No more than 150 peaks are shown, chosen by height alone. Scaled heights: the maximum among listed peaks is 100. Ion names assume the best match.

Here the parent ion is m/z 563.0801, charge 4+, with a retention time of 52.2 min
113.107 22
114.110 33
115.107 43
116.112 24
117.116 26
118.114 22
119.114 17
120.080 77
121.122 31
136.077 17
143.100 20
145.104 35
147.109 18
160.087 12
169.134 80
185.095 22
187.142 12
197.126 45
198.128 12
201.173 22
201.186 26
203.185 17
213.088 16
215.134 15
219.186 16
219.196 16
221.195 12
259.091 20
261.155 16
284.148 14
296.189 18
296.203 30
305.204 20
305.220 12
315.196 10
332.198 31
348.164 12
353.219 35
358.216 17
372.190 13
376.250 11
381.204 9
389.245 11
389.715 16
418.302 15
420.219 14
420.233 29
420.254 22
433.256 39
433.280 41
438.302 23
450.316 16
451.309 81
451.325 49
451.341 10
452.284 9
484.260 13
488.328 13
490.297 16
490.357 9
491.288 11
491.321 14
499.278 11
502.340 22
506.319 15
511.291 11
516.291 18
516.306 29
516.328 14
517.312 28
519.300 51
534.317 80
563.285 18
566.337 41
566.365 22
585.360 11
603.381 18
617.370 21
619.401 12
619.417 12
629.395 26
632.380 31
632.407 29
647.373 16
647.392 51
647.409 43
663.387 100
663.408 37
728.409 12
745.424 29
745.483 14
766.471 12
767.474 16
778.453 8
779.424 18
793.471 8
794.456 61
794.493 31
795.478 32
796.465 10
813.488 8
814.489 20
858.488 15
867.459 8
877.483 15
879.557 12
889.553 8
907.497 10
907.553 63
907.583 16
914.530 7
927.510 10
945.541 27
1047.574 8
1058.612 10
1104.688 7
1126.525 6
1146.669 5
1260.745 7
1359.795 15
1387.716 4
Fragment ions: {"451.325": "y1", "566.337": "y2", "663.408": "y3", "332.198": "y3²⁺", "778.453": "y4", "389.715": "y4²⁺", "877.483": "y5", "1047.574": "y7", "1146.669": "y8", "728.409": "y11²⁺", "858.488": "y13²⁺", "433.280": "b1", "534.317": "b2", "647.409": "b3", "794.456": "b4", "907.553": "b5", "381.204": "y4-NH3²⁺", "663.387": "y10-NH3²⁺", "793.471": "y12-NH3²⁺", "516.306": "b2-H2O", "629.395": "b3-H2O", "889.553": "b5-H2O", "506.319": "a2", "619.401": "a3", "766.471": "a4", "879.557": "a5", "353.219": "internal PVVG", "358.216": "internal FLP", "113.107": "tag reporter", "114.110": "tag reporter", "115.107": "tag reporter", "116.112": "tag reporter", "117.116": "tag reporter", "118.114": "tag reporter", "119.114": "tag reporter", "121.122": "tag reporter"}
Call: (itraq8)-QTIFLPVVGLVDPDK(itraq8)
How sure: 0.99
Modifications: an iTRAQ 8-plex tag on the N-terminus and an iTRAQ 8-plex tag on K15
Chemical formula: C91[13C]14H173N23[15N]2O28
Monoisotopic mass: 2248.3292 Da
Backbone bonds with an ion: 12 of 14
Order not fixed by the main ion series: P6-V7, G9-L10
Probably mixed in: (itraq8)-DVLLSLQDLTLR, charge 3, m/z 564.00; its peaks: y3 389.245, y4 502.340, b2 519.300, y6 745.424, b4 745.483, y8 945.541, y9 1058.612

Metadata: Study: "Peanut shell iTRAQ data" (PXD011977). The origin of the sample is Arachis hypogaea. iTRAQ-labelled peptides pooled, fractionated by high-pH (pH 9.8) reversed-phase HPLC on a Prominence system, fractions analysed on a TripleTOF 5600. Sample conditions: run type: fraction series; material: shell; extract: high-pH reversed-phase peptide fraction; itraq channels: mixed treatment conditions. The proteins had been digested by trypsin. MS instrument: TripleTOF 5600.